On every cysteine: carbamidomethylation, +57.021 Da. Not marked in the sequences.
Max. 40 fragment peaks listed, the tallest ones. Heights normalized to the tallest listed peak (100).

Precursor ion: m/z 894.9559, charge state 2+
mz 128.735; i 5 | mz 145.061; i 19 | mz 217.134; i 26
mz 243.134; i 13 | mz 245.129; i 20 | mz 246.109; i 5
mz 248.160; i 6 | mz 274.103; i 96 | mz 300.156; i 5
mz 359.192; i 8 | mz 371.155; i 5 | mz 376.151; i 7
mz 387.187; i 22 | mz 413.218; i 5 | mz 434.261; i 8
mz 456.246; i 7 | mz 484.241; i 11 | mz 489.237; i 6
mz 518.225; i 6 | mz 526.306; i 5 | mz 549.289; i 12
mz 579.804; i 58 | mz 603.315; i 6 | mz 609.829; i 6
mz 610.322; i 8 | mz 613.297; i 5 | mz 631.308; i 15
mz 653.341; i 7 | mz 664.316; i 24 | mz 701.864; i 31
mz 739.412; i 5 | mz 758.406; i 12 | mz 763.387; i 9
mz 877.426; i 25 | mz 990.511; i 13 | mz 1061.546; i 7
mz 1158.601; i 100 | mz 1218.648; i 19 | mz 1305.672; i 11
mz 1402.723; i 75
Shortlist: {"SGELPFPAINVN(deam)DSVTK": "secure, 99%"}
PTMs: deamidation on N12
Calculated mass: 1787.8941 Da
Share of listed intensity explained: 92%
Backbone bonds with an ion: 13 of 16
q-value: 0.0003
Precursor neutral mass: 1787.897 Da
Peak annotations: 248.160 y2 | 434.261 y4 | 549.289 y5 | 664.316 y6 | 763.387 y7 | 877.426 y8 | 990.511 y9 | 1061.546 y10 | 1158.601 y11 | 579.804 y11^2+ | 1305.672 y12 | 653.341 y12^2+ | 1402.723 y13 | 701.864 y13^2+ | 758.406 y14^2+ | 145.061 b2 | 274.103 b3 | 387.187 b4 | 484.241 b5 | 631.308 b6 | 613.297 b6-18 | 246.109 a3 | 359.192 a4 | 456.246 a5 | 603.315 a6 | 217.134 int. PF-28 | 243.134 int. EL | 245.129 int. PF | 300.156 int. GEL | 413.218 int. PFPA | 526.306 int. PFPAI | 610.322 int. PAINVN(deam)

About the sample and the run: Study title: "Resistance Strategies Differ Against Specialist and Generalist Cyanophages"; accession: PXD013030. Digestion of the proteins employed trypsin. Spectra from Q Exactive, fragmentation method HCD.